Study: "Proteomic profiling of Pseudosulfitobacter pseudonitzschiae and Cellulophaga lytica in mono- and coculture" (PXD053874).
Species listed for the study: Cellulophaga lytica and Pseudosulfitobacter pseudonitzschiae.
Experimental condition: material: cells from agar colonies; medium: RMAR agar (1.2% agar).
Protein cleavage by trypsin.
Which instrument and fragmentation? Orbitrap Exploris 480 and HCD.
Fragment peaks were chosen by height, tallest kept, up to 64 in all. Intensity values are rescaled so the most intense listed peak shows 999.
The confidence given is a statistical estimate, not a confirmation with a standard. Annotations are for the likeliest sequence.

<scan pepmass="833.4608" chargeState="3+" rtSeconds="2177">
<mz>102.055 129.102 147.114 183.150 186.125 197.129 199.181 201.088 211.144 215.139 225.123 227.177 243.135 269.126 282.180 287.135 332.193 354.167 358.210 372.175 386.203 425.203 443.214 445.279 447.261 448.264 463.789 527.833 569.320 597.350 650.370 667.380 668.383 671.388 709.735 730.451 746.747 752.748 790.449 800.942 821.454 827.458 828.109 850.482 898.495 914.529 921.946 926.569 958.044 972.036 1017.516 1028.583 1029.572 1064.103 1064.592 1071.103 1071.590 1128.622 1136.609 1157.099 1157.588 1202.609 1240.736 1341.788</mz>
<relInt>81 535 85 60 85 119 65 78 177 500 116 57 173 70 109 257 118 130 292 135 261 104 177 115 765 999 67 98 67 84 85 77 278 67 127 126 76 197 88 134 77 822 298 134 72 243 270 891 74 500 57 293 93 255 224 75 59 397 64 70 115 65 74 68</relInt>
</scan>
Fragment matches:
147.114,y1+ +K
332.193,y4+ +GGA
445.279,y5+ +L
730.451,y8+ +TAI
926.569,y10+ +PV
463.789,y10++
527.833,y11++ +K
1240.736,y13+ +GE
1341.788,y14+ +T
671.388,y14++
800.942,y16++ +MQ
850.482,y17++ +V
914.529,y18++ +K
972.036,y19++ +D
1028.583,y20++ +I
1064.103,y21++ +A
709.735,y21+++
1128.622,y22++ +E
752.748,y22+++
790.449,y23+++ +I
243.135,b2+ +EI
372.175,b3+ +E
443.214,b4+ +A
898.495,b8+
1157.588,b10+ +MQ
129.102,y1-H2O+
225.123,b2-H2O+
354.167,b3-H2O+
425.203,b4-H2O+
102.055,a1+
215.139,a2+
827.458,parent-H2O+++
197.129,int PV
199.181,int IL-CO
201.088,int EA
227.177,int IL
269.126,int QTG-H2O
287.135,int QTG
Possible sequences:
1) EIEAIDKVMQTGEKPVTAILGGAK (99%)
Molecular formula: C109H188N28O36S; Theoretical neutral mass: 2497.3462 Da; Mass error: +5.8 ppm; Matched intensity: 61%; Bonds covered: 16 of 23; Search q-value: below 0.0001; Source protein: Phosphoglycerate kinase (pgk, F0RHC6); Species: Cellulophaga lytica